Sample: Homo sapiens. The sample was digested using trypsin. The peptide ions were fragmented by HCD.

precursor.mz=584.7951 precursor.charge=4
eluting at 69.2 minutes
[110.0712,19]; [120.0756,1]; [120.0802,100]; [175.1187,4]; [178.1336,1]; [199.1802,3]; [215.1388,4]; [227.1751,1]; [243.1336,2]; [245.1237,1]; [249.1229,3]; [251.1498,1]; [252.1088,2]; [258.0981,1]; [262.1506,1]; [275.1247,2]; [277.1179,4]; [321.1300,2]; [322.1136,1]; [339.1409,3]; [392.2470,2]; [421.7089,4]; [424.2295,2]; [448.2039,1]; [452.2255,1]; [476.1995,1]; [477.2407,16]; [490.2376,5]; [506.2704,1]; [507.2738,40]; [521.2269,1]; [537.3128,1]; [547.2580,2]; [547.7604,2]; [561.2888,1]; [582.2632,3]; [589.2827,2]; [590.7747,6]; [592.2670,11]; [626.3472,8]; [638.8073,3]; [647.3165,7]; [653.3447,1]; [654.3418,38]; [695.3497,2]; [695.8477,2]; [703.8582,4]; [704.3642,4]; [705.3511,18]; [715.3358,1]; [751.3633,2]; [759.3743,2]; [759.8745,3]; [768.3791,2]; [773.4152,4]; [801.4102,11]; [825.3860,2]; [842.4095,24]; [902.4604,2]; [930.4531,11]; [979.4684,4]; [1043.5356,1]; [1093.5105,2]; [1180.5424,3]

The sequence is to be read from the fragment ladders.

The neutral mass of the precursor (m/z 584.7951, 4+) is 2335.151 Da.

y series, read from the C-terminus, beginning at water plus a proton (19.018):
y1 175.1187: +156.1009 = R
y2 262.1506: +87.0319 = S
y4 477.2407: +215.0901 = a mass that would fit N + T, or Q + S
y5 592.2670: +115.0263 = D
y6 705.3511: +113.0841 = L/I
y7 842.4095: +137.0584 = H
y8 979.4684: +137.0589 = H
y9 1093.5105: +114.0421 = N
y10 1180.5424: +87.0319 = S
Intact peptide (MH+) less the final y ion: 1155.62 = an unassigned stretch

b series from the N-terminal end, starting value H+ (1.007):
b1 392.2470: +391.2397 = S with the terminal +304.21
b2 507.2738: +115.0268 = D
b3 654.3418: +147.0680 = F
b4 801.4102: +147.0684 = F
b5 930.4531: +129.0429 = E
b6 1043.5356: +113.0825 = L/I

From b 1043.5356, y 1180.5424 and the neutral mass: 113.09 = L/I

These singly charged ions give only part of the sequence: (+304.21)-SDFFELLSNHHLD<gap 215.0901>SR. L stands for leucine or isoleucine, which have the same mass.

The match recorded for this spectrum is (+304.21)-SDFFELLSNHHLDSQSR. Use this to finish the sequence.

The gap of 215.0901 is SQ, calculated 215.091.
The peptide's calculated mass is 2335.152 Da.

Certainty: 99%
Fragment matches:
110.0712: imm(H)
120.0802: imm(F)
175.1187: y1
199.1802: int. LL-CO
215.1388: int. EL-CO
227.1751: int. LL
243.1336: int. EL
245.1237: y2-NH3
249.1229: int. FE-CO
251.1498: int. HL
252.1088: int. NH
262.1506: y2
275.1247: int. HH
277.1179: int. FE
321.1300: int. SNH-H2O
339.1409: int. SNH
392.2470: b1
421.7089: y7++
452.2255: int. LSNH
476.1995: int. SNHH
477.2407: y4
490.2376: y8++
507.2738: b2
547.2580: y9++
547.7604: y9++ isotope
582.2632: y10-NH3++
590.7747: y10++
592.2670: y5
626.3472: a3
638.8073: y11-NH3++
647.3165: y11++
654.3418: b3
695.3497: y12-NH3++
695.8477: y12-NH3++ isotope
703.8582: y12++
704.3642: y12++ isotope
705.3511: y6
759.3743: y13-H2O++
759.8745: y13-H2O++ isotope
768.3791: y13++
773.4152: a4
801.4102: b4
825.3860: y7-NH3
842.4095: y7
902.4604: a5
930.4531: b5
979.4684: y8
1043.5356: b6
1093.5105: y9
1180.5424: y10